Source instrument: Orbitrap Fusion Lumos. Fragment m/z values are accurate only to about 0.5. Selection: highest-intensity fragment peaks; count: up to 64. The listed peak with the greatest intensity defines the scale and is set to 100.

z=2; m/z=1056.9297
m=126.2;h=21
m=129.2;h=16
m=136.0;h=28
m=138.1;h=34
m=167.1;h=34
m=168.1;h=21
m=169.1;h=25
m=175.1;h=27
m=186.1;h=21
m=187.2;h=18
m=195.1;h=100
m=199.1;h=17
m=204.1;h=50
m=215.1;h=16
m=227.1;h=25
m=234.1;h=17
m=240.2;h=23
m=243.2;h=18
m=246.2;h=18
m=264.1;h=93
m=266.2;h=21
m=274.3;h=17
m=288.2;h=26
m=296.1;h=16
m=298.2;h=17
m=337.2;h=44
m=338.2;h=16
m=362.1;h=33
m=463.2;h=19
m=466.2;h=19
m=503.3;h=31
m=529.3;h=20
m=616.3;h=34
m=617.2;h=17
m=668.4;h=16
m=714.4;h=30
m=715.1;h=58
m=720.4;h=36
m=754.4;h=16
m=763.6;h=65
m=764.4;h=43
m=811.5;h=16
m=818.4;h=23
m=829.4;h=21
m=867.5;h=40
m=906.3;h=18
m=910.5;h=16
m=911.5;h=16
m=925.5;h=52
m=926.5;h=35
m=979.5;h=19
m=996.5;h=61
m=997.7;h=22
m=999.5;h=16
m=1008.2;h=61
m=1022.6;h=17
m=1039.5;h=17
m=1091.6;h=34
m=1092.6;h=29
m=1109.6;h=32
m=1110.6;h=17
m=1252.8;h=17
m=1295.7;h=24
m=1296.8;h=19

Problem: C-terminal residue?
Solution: It is arginine (R).

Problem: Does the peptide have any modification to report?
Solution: Yes, as follows: phosphorylation on S3.

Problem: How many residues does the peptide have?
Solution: Its length is 17 residues.

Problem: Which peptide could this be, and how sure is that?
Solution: GHS(+79.97)PEDDWIEFSSEEIR 99%

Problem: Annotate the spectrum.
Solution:
y1+ +R: 175.1
y2+ +I: 288.2
y6+: 720.4
y7+ +F: 867.5
y8+ +E: 996.5
y9+ +I: 1109.6
y10+ +W: 1295.7
y12++ +DD: 763.6
b2+ +GH: 195.1
b3+ +S(+79.97): 362.1
b7+: 818.4
y4-NH3+: 529.3
y5-NH3+: 616.3
b3-H3PO4+: 264.1
b8-H3PO4+: 906.3
a2+: 167.1
y16-H3PO4++ or y8-NH3+: 979.5
precursor-H3PO4++: 1008.2
y5-NH3+ isotope: 617.2
y8+ isotope: 997.7
y9+ isotope: 1110.6
y10+ isotope: 1296.8

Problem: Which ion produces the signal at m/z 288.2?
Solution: The ion y2+ accounts for m/z 288.2: the last 2 residues (IR), charge 1+.

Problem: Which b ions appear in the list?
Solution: b2, b3 and b7.

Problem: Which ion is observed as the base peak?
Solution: m/z 195.1 corresponds to b2+, i.e. the first 2 residues (GH), charge 1+.

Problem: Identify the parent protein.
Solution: Ankyrin-3 (ANK3, Q12955), residues 1982 to 1998.